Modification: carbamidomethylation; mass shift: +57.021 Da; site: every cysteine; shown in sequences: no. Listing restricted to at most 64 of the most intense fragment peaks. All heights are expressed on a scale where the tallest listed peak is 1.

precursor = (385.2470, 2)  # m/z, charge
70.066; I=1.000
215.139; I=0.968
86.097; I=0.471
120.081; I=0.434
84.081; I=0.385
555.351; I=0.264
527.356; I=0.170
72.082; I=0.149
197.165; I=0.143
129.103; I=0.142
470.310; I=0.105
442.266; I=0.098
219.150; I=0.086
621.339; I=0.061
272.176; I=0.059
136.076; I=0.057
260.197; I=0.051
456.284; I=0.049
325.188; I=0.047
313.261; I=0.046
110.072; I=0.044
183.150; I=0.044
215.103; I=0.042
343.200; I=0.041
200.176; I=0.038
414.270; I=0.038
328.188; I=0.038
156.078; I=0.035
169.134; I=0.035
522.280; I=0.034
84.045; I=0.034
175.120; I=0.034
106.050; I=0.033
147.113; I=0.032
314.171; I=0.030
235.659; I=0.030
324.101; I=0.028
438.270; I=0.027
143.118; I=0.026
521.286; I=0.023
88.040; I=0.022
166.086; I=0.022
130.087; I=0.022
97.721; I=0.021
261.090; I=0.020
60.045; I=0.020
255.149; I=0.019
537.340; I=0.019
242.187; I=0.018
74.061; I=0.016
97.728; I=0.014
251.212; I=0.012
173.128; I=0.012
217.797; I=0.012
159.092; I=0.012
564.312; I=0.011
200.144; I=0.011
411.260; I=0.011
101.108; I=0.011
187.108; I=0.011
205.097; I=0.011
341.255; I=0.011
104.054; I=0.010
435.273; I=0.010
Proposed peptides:
#1 KVDVIPV - 0.35
#2 KVDVLPV - 0.35
#3 another sequence or form - 0.30
Neutral mass: 768.479 Da
Labelled peaks (first sequence):
- 215.139: y2
- 343.200: b3
- 442.266: b4
- 555.351: b5
- 325.188: b3-H2O
- 537.340: b5-H2O
- 101.108: a1
- 200.176: a2
- 414.270: a4
- 527.356: a5
- 187.108: internal VD-CO
- 215.103: internal VD
- 314.171: internal VDV
- 328.188: internal DVI
- 70.066: imm P
- 72.082: imm V
- 84.081: imm K-NH3
- 86.097: imm L/I
- 88.040: imm D

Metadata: The origin of the sample is Nematostella vectensis. Sample details: material: whole polyps (3 females pooled); strain: North Carolina population; treatment: control (20 °C, normal conditions). Digestion of the proteins employed trypsin. MS instrument: Q Exactive | fragmentation: HCD.